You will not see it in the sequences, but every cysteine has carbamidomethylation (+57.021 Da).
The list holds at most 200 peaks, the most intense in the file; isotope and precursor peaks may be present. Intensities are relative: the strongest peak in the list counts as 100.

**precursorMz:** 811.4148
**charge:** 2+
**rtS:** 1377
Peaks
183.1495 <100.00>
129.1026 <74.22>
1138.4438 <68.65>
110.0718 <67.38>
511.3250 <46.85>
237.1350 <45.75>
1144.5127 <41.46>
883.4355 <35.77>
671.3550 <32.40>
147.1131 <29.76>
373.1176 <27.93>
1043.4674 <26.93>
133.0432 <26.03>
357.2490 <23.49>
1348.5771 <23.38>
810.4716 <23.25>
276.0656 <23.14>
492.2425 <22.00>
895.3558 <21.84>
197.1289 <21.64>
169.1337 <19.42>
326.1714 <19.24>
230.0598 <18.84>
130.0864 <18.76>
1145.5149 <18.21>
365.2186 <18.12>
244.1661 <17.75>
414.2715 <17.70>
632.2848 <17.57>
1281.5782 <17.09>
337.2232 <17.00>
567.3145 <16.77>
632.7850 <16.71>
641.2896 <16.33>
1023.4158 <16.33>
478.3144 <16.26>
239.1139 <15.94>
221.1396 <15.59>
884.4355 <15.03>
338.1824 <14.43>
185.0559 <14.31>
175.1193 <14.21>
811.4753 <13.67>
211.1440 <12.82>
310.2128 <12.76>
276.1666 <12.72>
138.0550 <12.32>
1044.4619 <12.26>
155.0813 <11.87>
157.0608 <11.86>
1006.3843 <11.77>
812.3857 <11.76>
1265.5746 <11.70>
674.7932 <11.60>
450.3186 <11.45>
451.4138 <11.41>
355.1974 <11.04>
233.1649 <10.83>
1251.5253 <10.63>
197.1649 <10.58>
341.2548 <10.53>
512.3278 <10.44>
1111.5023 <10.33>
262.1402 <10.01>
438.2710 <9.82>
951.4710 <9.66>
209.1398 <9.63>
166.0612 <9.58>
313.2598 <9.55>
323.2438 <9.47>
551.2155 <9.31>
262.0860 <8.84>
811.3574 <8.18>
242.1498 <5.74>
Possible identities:
#1 KIVHTCPDCPGPIK (prob. 99%)
PTMs: only the fixed ones
Formula: C70H116N20O20S2
Calculated mass: 1620.8116 Da
Mass error: +2.1 ppm
Share of listed intensity explained: 48%
Protein match: Fetuin B (FETUB, F6RRV1)
Position in protein: 150-163
Taxon: Equus caballus
Peak labels: y_1 = 147.1131, y_3 = 357.2490, y_4 = 414.2715, y_5 = 511.3250, y_6 = 671.3550, y_8 = 883.4355, y_9 = 1043.4674, y_10 = 1144.5127, y_11 = 1281.5782, y_11^2+ = 641.2896, b_3 = 341.2548, b_4 = 478.3144, b_8 = 951.4710, b_9 = 1111.5023, b_11 = 1265.5746, y_1-H2O = 129.1026, y_1-NH3 = 130.0864, y_11-H2O^2+ = 632.2848, b_3-H2O = 323.2438, a_3 = 313.2598, a_4 = 450.3186, internal-VHT = 338.1824, internal-PGPI = 365.2186, internal-CPD = 373.1176, imm H = 110.0718, imm C(cam) = 133.0432, y_5 iso1 = 512.3278, y_11-H2O^2+ iso1 = 632.7850, y_8 iso1 = 884.4355, y_9 iso1 = 1044.4619, y_10 iso1 = 1145.5149

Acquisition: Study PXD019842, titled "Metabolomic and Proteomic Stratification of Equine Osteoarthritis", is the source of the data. Sample from Equus caballus. The sample: material: synovial fluid; extract: native (no depletion). Enzyme: trypsin. Spectra were acquired on Q Exactive.